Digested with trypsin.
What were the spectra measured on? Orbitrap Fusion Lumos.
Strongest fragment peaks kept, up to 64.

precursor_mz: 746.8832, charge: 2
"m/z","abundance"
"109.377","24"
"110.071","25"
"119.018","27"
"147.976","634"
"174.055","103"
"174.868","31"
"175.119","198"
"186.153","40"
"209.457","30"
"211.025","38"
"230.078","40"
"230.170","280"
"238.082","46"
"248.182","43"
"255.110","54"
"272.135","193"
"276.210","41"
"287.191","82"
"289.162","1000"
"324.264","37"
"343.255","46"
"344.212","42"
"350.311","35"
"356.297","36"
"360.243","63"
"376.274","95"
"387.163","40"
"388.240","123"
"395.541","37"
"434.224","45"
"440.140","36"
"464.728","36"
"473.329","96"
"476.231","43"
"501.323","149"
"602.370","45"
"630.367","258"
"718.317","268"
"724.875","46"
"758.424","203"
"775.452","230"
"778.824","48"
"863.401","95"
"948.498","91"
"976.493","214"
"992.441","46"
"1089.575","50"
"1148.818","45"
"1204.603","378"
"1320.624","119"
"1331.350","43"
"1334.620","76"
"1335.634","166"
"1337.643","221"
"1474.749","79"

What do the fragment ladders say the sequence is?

Neutral precursor mass: 1491.752 Da, from m/z 746.8832 at charge 2+.

Reading the y ions from the C-terminus, with water plus a proton (19.018) as the start:
y1 175.119: +156.101 = R
y2 289.162: +114.043 = N
y 863.401: +574.239 = a gap that this step does not resolve
y 992.441: +129.040 = E
MH+ minus the last y ion: 500.32 = a gap that this step does not resolve

b ions: N-terminus first, starting mass one proton (1.007):
b1 287.191: +286.184 = G with the terminal +229.16
b2 388.240: +101.049 = T
b3 501.323: +113.083 = L/I
b4 630.367: +129.044 = E
b5 758.424: +128.057 = Q
b 976.493: +218.069 = a gap that fits A + M(+15.99), or M + S (order open)
b 1089.575: +113.082 = L/I
b 1204.603: +115.028 = D
(MH+ - H2O) less the final b ion: 270.15 = a gap that fits N + R (order open)

Reading, N- to C-terminus: (tmt)-GTLEQ<218.069>LDNR (unresolved stretches are given as masses). L = Leu or Ile.

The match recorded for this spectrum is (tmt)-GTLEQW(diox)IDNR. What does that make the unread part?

The gap of 218.069 is W(diox), calculated 218.069.
The peptide's calculated mass is 1491.752 Da.

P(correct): 90%
Annotated peaks:
175.119 → y1
230.078 → int DN
230.170 → whole tag
272.135 → y2-NH3
287.191 → b1
289.162 → y2
360.243 → a2
387.163 → y3-NH3
388.240 → b2
473.329 → a3
501.323 → b3
602.370 → a4
630.367 → b4
718.317 → y5-NH3
758.424 → b5
863.401 → y6
948.498 → a6
976.493 → b6
992.441 → y7
1089.575 → b7
1204.603 → b8